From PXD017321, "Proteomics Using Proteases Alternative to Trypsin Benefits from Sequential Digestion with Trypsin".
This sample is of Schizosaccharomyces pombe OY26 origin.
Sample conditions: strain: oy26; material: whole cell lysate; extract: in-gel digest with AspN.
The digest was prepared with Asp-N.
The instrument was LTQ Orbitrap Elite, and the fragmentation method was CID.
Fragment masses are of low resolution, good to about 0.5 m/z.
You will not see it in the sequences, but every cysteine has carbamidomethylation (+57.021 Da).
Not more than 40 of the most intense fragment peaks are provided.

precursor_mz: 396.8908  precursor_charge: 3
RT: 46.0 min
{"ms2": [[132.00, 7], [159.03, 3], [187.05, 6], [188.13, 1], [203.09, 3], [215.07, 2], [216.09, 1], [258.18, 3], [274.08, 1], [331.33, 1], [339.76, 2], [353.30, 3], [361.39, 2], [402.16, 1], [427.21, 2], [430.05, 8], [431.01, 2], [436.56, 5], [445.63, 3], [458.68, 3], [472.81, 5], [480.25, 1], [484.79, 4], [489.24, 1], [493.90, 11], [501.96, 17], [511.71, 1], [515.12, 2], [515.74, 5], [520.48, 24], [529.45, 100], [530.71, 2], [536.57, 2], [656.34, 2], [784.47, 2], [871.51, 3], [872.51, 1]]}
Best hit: DASKSGKIAGAAI, probability 0.99
Modifications: none
Precursor mass error: -0.4 ppm
Intensity explained: 76%
Cleavages seen: 4 of 12
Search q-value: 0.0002
Source protein: Putative D-3-phosphoglycerate dehydrogenase (SPCC364.07, P87228)
Protein positions: 295-307
Organism: Schizosaccharomyces pombe
Interpreted peaks:
132.00: y1
203.09: y2
501.96: y11++
187.05: b2
430.05: b9++
493.90: b11++
529.45: b12++
656.34: b7-H2O
484.79: b11-H2O++
520.48: b12-H2O++
159.03: a2